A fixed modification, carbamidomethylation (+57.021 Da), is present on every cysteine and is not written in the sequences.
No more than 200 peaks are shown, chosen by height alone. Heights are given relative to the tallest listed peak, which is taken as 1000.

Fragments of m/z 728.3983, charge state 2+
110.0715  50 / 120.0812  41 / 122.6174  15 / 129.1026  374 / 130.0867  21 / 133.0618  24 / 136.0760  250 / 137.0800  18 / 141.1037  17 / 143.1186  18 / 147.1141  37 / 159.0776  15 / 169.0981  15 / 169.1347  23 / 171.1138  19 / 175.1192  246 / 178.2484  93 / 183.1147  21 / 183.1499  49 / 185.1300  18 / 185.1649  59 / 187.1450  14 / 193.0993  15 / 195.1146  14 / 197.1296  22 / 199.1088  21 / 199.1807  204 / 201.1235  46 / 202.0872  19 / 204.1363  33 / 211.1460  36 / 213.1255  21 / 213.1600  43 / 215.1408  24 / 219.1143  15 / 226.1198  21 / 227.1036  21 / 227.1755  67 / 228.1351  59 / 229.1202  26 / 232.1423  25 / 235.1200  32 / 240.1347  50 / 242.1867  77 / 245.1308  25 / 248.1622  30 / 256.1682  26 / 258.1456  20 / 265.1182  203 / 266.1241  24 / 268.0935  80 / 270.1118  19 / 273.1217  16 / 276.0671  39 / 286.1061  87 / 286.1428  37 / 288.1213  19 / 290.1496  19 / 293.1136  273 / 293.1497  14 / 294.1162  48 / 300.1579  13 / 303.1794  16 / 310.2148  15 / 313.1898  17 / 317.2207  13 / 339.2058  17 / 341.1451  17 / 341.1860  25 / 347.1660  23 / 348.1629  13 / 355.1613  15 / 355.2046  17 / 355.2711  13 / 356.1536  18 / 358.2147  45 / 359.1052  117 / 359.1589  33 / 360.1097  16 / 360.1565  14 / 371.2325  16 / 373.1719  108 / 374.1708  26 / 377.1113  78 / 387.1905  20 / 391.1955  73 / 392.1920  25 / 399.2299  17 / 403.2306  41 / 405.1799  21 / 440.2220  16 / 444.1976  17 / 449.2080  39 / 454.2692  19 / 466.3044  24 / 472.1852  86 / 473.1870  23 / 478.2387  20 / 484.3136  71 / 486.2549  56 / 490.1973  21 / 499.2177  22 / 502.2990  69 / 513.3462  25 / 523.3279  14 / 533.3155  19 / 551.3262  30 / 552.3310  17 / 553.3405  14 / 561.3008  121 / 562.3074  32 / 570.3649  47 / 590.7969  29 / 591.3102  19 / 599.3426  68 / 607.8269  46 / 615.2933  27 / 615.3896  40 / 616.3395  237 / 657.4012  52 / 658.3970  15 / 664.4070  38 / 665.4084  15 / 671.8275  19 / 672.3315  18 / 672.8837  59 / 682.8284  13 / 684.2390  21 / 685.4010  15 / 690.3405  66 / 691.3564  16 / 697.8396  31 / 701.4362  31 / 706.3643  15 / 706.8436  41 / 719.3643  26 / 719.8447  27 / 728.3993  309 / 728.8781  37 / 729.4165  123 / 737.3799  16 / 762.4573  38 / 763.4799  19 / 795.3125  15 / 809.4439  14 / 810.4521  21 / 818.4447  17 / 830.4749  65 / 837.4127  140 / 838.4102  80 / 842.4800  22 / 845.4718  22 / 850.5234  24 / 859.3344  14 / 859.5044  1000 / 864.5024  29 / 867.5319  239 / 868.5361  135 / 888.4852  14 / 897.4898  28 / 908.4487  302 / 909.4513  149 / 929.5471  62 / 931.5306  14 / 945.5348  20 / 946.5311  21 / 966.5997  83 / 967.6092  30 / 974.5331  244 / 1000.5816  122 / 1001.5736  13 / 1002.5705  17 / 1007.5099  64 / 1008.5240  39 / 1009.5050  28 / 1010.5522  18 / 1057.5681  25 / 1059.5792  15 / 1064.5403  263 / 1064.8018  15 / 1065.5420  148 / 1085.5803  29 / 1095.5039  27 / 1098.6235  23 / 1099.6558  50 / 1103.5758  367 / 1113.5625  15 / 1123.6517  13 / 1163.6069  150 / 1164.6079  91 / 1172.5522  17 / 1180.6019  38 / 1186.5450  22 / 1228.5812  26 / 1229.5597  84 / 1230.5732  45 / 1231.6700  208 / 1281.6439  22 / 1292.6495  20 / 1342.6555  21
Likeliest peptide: DCTIVPISGPVIGK
How sure: highly likely
Calculated mass: 1454.7803 Da; Mass error: +1.2 ppm; Bonds covered: 10 of 13; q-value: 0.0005; Organism: Moorella thermoacetica; Measured neutral mass: 1454.782 Da; Order not fixed by the main ion series: D1-C2, P6-I7, P10-V11
Annotation: 129.1026 y1-H2O, 130.0867 y1-NH3, 147.1141 y1, 204.1363 y2, 276.0671 b2, 317.2207 y3, 359.1052 b3-H2O, 360.1097 b3-H2O isotope, 377.1113 b3, 472.1852 b4-H2O, 473.1870 b4-H2O isotope, 490.1973 b4, 513.3462 y5, 570.3649 y6, 657.4012 y7, 728.3993 precursor^2+, 850.5234 y9-NH3, 867.5319 y9, 868.5361 y9 isotope, 966.5997 y10, 967.6092 y10 isotope
Likely also present: YEVGVAFEGISER, 2+, precursor 728.36. Ions: 175.1192 y1, 293.1136 b2, 391.1955 y3, 449.2080 b4, 561.3008 y5, 837.4127 y7, 908.4487 y8, 1064.5403 y10

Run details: This sample is of Moorella thermoacetica ATCC 39073 origin. Sample details: strain: ATCC 39073. The digest was prepared with trypsin. Fragmentation was carried out by HCD, with Orbitrap Fusion Lumos as the instrument.